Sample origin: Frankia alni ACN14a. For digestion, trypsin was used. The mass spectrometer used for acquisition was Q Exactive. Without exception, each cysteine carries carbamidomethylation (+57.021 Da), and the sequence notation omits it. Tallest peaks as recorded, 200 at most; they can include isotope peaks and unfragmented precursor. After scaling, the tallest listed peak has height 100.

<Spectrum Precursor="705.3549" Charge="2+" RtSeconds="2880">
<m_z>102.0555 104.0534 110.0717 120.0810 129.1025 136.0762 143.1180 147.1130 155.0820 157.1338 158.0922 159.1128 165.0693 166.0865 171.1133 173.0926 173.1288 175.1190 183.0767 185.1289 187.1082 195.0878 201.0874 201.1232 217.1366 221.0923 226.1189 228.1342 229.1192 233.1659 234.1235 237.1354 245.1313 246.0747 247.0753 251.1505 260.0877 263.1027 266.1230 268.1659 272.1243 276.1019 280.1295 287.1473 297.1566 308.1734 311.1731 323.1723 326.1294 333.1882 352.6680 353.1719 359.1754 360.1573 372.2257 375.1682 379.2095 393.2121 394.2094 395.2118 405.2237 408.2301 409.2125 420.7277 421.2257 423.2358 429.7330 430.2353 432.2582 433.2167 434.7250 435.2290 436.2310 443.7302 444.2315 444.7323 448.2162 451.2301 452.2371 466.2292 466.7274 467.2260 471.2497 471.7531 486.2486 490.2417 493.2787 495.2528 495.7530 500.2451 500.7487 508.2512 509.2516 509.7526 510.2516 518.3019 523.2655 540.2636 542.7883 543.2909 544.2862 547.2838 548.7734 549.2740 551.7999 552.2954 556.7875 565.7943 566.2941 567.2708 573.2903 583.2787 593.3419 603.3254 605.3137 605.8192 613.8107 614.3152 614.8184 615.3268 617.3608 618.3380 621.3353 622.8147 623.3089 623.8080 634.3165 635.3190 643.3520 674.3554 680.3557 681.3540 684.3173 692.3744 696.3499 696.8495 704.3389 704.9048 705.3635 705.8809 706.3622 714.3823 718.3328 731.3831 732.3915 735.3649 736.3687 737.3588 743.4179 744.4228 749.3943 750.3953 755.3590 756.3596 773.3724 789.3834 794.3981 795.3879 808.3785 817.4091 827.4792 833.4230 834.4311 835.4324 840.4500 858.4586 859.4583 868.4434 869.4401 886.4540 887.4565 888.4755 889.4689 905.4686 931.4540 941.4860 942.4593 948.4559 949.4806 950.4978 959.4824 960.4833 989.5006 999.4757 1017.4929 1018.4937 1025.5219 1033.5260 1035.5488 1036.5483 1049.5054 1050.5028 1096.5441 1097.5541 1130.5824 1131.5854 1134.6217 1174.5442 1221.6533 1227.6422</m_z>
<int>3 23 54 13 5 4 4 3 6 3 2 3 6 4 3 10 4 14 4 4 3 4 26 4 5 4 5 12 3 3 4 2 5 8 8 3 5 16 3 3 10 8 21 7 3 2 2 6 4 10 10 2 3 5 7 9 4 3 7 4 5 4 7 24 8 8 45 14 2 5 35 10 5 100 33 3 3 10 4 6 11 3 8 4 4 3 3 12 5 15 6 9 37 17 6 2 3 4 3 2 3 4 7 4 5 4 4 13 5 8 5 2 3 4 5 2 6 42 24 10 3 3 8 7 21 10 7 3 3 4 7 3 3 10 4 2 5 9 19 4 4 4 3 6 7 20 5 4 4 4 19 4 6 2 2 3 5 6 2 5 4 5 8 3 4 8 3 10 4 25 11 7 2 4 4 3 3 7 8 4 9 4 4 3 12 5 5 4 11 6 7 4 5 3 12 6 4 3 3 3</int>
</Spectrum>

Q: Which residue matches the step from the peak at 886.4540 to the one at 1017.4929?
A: Gap: 131.0389 | Match: methionine (M) | Residue mass: 131.0405

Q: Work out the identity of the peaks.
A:
m/z 102.0555: a1
m/z 104.0534: immonium M
m/z 110.0717: immonium H
m/z 120.0810: immonium F
m/z 143.1180: internal-GL-CO
m/z 157.1338: internal-AL-CO
m/z 166.0865: y1
m/z 171.1133: internal-GL
m/z 173.0926: a2
m/z 183.0767: b2-H2O
m/z 185.1289: internal-AL
m/z 195.0878: internal-HG
m/z 201.0874: b2
m/z 217.1366: internal-MI-CO
m/z 228.1342: internal-IN
m/z 245.1313: internal-MI
m/z 251.1505: internal-LH
m/z 263.1027: y2-NH3
m/z 266.1230: internal-AGH
m/z 280.1295: y2
m/z 308.1734: internal-LHG
m/z 311.1731: b6^2
m/z 326.1294: internal-GHM
m/z 359.1754: internal-MIN
m/z 379.2095: internal-ALHG
m/z 393.2121: y3
m/z 423.2358: a4
m/z 433.2167: b4-H2O
m/z 434.7250: b9-H2O^2
m/z 435.2290: b9-H2O^2 13C
m/z 443.7302: b9^2
m/z 444.2315: b9^2 13C
m/z 444.7323: b9^2 13C2
m/z 451.2301: b4
m/z 452.2371: b4 13C
m/z 490.2417: b5-H2O
m/z 500.2451: b10-H2O^2
m/z 500.7487: b10-H2O^2 13C
m/z 508.2512: b5
m/z 509.2516: b10^2
m/z 509.7526: b10^2 13C
m/z 510.2516: b10^2 13C2
m/z 540.2636: y10-NH3^2
m/z 548.7734: y10^2
m/z 549.2740: y10^2 13C
m/z 556.7875: b11-H2O^2
m/z 565.7943: b11^2
m/z 566.2941: b11^2 13C
m/z 593.3419: a6
m/z 603.3254: b6-H2O
m/z 605.3137: y11^2
m/z 605.8192: y11^2 13C
m/z 613.8107: b12-H2O^2
m/z 621.3353: b6
m/z 622.8147: b12^2
m/z 692.3744: b7
m/z 696.3499: precursor-H2O^2
m/z 696.8495: precursor-H2O^2 13C
m/z 718.3328: y6
m/z 731.3831: b8-H2O
m/z 749.3943: b8
m/z 750.3953: b8 13C
m/z 858.4586: a9
m/z 859.4583: a9 13C
m/z 868.4434: b9-H2O
m/z 869.4401: b9-H2O 13C
m/z 886.4540: b9
m/z 887.4565: b9 13C
m/z 942.4593: y9-NH3
m/z 959.4824: y9
m/z 960.4833: y9 13C
m/z 989.5006: a10
m/z 999.4757: b10-H2O
m/z 1017.4929: b10
m/z 1018.4937: b10 13C
m/z 1096.5441: y10
m/z 1097.5541: y10 13C
m/z 1130.5824: b11
m/z 1131.5854: b11 13C

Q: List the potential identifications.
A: EALHGLAGHMINF
Probability: 99%
Looks chimeric with: MDLTDQSWSAVR/2 at m/z 704.83, with y1 175.1190, b2 247.0753, b3 360.1573, y4 432.2582, y5 618.3380, y7 833.4230, y8 948.4559, y9 1049.5054